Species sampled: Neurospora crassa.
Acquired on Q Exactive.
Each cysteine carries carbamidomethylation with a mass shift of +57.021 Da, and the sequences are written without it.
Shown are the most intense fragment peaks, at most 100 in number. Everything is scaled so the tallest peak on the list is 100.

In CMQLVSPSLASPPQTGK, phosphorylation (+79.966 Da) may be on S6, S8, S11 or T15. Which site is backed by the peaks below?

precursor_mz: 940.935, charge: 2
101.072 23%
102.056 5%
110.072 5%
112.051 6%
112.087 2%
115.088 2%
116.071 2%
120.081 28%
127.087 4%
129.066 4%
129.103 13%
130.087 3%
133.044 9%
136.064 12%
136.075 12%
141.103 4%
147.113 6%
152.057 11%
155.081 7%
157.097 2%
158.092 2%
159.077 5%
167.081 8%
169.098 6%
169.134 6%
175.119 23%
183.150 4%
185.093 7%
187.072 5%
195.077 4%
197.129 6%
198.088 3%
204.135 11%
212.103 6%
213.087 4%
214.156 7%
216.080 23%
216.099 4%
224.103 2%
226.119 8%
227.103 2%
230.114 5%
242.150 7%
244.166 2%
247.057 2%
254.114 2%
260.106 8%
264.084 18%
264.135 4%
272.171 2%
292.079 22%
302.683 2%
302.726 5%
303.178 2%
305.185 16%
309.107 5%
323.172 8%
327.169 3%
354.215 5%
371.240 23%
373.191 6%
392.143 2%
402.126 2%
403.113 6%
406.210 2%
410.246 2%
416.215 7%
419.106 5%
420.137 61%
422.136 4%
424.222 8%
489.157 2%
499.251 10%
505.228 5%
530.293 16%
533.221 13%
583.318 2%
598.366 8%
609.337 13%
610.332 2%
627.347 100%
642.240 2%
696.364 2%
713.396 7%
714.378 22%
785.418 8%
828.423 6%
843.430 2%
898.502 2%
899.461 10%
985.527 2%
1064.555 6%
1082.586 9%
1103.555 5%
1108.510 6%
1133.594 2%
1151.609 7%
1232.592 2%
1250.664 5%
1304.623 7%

The signal assigned to y10 at 985.527 and y11 at 1082.586 is compatible with S6 and not with S8. The site that agrees with y7 at 714.378, y8 at 785.418 and y11 at 1082.586 is S6 and not S11. The modification must be on S6, not on T15, to fit y5 at 530.293, y6 at 627.347 and y7 at 714.378. The modification is on S6: CMQLVS(ph)PSLASPPQTGK.

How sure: almost certain, 99%
Explained peaks: immonium Q = 101.072, y1-H2O = 129.103, y1-NH3 = 130.087, a1 = 133.044, y1 = 147.113, PS-CO internal = 157.097, AS internal = 159.077, PS-H2O internal = 167.081, PS internal = 185.093, y2 = 204.135, QT-H2O internal = 212.103, QL-CO internal = 214.156, PQ internal = 226.119, QT internal = 230.114, QL internal = 242.150, MQ internal = 260.106, a2 = 264.084, b2 = 292.079, y3 = 305.185, PPQ internal = 323.172, PQT internal = 327.169, MQL internal = 373.191, a3 = 392.143, b3-H2O = 402.126, b3-NH3 = 403.113, y4-NH3 = 416.215, b3 = 420.137, PPQT internal = 424.222, a4 = 505.228, y5 = 530.293, b4 = 533.221, y6-H2O = 609.337, y6-H2O 13C = 610.332, y6 = 627.347, y7-H2O = 696.364, y7 = 714.378, y8 = 785.418, y9 = 898.502, y10 = 985.527, y11 = 1082.586, y12-H3PO4 = 1151.609